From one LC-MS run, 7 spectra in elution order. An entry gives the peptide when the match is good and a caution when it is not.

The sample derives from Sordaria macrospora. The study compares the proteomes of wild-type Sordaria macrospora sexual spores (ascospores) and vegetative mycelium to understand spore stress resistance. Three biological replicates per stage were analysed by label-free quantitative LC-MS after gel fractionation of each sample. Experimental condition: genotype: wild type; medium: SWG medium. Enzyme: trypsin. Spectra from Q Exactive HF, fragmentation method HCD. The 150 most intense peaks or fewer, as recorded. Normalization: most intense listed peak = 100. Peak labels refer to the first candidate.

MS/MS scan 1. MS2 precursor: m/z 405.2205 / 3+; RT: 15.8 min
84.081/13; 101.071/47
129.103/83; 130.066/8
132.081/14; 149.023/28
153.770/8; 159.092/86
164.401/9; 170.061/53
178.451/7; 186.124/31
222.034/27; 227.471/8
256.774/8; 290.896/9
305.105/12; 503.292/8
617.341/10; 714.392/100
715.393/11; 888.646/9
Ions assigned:
imm K-17 84.081
a2 101.071
imm W 159.092
int(GK) 186.124
y5 503.292
y6 617.341
y7 714.392
y7+i 715.393
Best match: GAWGKPNGTVAR
Probability: 0.80
Competing matches: something else (0.20)

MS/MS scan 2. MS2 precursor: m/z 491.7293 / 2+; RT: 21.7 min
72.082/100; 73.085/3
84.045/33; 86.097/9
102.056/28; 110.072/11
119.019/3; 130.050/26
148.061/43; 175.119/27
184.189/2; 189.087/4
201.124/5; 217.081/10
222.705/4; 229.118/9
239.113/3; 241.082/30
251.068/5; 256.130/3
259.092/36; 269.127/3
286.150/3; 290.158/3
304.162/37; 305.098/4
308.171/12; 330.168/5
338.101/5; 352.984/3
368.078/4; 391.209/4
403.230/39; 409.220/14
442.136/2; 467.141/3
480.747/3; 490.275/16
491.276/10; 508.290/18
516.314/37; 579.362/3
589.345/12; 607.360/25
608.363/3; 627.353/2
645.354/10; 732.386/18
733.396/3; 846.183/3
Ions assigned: no ion series assigned
Best match: unassigned

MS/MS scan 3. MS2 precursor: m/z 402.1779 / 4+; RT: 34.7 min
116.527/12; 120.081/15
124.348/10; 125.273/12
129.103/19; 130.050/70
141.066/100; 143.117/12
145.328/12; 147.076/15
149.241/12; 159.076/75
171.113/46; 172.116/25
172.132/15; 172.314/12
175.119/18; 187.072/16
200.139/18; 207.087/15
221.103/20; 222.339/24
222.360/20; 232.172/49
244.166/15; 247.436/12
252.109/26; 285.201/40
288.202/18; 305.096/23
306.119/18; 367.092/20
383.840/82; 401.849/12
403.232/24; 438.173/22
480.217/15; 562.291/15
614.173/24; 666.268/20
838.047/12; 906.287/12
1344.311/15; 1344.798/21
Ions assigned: no ion series assigned
Best match: unassigned

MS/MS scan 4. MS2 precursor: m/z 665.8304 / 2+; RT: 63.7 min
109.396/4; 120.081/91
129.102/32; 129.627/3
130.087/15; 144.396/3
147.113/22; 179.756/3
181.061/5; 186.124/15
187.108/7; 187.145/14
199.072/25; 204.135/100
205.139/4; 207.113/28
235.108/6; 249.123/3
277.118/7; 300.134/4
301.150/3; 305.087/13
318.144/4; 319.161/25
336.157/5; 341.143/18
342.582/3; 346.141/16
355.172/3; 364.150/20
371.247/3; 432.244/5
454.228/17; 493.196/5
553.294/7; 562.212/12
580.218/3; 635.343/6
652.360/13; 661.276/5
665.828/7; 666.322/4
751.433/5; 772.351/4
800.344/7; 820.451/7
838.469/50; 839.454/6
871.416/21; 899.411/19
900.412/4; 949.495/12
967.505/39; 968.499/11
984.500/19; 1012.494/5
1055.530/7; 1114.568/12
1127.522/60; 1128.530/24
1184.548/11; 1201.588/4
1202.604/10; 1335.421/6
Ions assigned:
imm F 120.081
y1-18 129.102
y1-17 130.087
y1 147.113
y2-18 186.124
y2-17 187.108
y2 204.135
y2+i 205.139
a2 207.113
b2 235.108
int(EF-28) 249.123
int(EF) 277.118
b3-64 318.144
p(2+) 665.828
b9 1127.522
b9+i 1128.530
b10 1184.548
Best match: FSM(+15.99)RLAEEFGK
Probability: 0.45
Competing matches: something else (0.55)

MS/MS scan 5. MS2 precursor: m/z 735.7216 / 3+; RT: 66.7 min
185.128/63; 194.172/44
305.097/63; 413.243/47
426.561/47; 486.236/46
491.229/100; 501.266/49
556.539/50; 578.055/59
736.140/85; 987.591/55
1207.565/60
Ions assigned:
b2 185.128
b4 413.243
y4 491.229
Best match: LAEVLPSNLALYTTVEPC(+57.02)SK
Probability: 0.60
Competing matches: something else (0.40)

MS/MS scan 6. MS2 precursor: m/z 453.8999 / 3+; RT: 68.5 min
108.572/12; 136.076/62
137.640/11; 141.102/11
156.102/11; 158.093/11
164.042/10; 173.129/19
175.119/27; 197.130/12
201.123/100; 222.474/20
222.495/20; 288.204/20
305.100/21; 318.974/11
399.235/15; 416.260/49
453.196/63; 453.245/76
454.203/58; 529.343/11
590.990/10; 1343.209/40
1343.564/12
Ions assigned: no ion series assigned
Best match: unassigned

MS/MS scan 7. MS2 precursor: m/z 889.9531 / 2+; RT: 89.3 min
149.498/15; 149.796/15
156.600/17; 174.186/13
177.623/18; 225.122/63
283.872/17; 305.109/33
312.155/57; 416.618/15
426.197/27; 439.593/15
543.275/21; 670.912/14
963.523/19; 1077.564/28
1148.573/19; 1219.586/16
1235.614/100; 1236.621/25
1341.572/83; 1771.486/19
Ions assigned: no ion series assigned
Best match: no confident match